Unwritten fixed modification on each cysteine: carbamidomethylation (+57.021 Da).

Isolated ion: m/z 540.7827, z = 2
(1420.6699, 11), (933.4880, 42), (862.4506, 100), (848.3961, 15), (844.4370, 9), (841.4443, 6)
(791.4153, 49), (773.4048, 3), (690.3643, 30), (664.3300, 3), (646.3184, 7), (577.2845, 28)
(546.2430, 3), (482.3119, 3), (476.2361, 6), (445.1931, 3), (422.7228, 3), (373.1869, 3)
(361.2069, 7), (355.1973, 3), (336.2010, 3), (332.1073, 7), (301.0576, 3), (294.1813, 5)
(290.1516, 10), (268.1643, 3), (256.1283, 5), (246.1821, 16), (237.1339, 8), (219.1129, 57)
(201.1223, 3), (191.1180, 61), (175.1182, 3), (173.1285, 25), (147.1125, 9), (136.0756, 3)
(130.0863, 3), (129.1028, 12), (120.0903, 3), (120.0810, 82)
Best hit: FAATLTDDVK 0.99
PTMs: none | Elemental formula: C48H77N11O17 | Mass error: +0.9 ppm | Bond coverage: 9 of 9 | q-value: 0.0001 | Neutral mass: 1079.551 Da | Order taken from the database: none
Fragment assignments:
(1420.6699, 11) (unassigned), (933.4880, 42) (y9), (862.4506, 100) (y8), (848.3961, 15) (unassigned), (844.4370, 9) (y8-H2O), (841.4443, 6) (unassigned)
(791.4153, 49) (y7), (773.4048, 3) (y7-H2O), (690.3643, 30) (y6), (664.3300, 3) (unassigned), (646.3184, 7) (unassigned), (577.2845, 28) (y5)
(546.2430, 3) (unassigned), (482.3119, 3) (unassigned), (476.2361, 6) (y4), (445.1931, 3) (internal LTDD), (422.7228, 3) (y8-H2O(2+)), (373.1869, 3) (b4-H2O)
(361.2069, 7) (y3), (355.1973, 3) (unassigned), (336.2010, 3) (unassigned), (332.1073, 7) (internal TDD), (301.0576, 3) (unassigned), (294.1813, 5) (unassigned)
(290.1516, 10) (b3), (268.1643, 3) (unassigned), (256.1283, 5) (unassigned), (246.1821, 16) (y2), (237.1339, 8) (unassigned), (219.1129, 57) (b2)
(201.1223, 3) (unassigned), (191.1180, 61) (a2), (175.1182, 3) (unassigned), (173.1285, 25) (unassigned), (147.1125, 9) (y1), (136.0756, 3) (unassigned)
(130.0863, 3) (y1-NH3), (129.1028, 12) (y1-H2O), (120.0903, 3) (unassigned), (120.0810, 82) (immonium F)

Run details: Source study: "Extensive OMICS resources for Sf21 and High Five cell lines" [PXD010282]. Species in the dataset: Spodoptera frugiperda and Trichoplusia ni. The digesting enzyme was trypsin. These are deconvoluted peaks, so an ion of higher charge, the precursor included, can appear at its 1+ m/z.